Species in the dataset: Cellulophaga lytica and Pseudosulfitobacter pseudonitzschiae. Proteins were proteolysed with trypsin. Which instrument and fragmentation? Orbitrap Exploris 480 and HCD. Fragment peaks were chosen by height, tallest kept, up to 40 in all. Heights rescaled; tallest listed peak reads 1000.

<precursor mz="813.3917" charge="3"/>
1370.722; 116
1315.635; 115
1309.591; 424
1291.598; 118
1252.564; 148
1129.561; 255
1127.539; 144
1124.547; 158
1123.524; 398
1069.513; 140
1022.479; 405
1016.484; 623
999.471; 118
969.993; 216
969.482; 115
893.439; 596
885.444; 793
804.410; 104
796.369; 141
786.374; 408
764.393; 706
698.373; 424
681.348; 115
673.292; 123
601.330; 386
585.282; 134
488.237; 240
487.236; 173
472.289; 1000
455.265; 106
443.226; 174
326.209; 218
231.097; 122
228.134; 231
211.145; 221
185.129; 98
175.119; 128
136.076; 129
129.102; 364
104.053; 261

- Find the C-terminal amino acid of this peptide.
  Arginine, i.e. R.

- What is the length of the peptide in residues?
  21 amino acid residues.

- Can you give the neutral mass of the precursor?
  Evaluating 3 × (m/z − 1.00728) gives 2437.153 Da.

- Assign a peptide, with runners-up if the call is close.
  1. KSNNDNLVMLGETEEYEPLSR [secure]

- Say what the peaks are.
  104.05 [imm. M]; 136.08 [imm. Y]; 175.12 [y1]; 211.15 [internal-PL]; 228.13 [y4-17^2]; 231.10 [internal-ET]; 443.23 [b8^2]; 455.27 [y4-17]; 472.29 [y4]; 585.28 [b11-17^2]; 601.33 [y5]; 673.29 [b6]; 764.39 [y6]; 786.37 [b7]; 885.44 [b8]; 893.44 [y7]; 1016.48 [b9]; 1022.48 [y8]; 1123.52 [y9]; 1129.56 [b10]; 1252.56 [y10]; 1309.59 [y11]; 1315.64 [b12]

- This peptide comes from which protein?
  Thymidine kinase (tdk, F0RG46, Cellulophaga lytica), residues 163 to 183.

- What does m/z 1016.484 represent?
  The ion at m/z 1016.484 is b9, corresponding to the first 9 residues (KSNNDNLVM), charge 1+.

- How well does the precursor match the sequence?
  Computed m/z 813.3883, giving +4.2 ppm error.

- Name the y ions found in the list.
  y1, y4, y5, y6, y7, y8, y9, y10 and y11.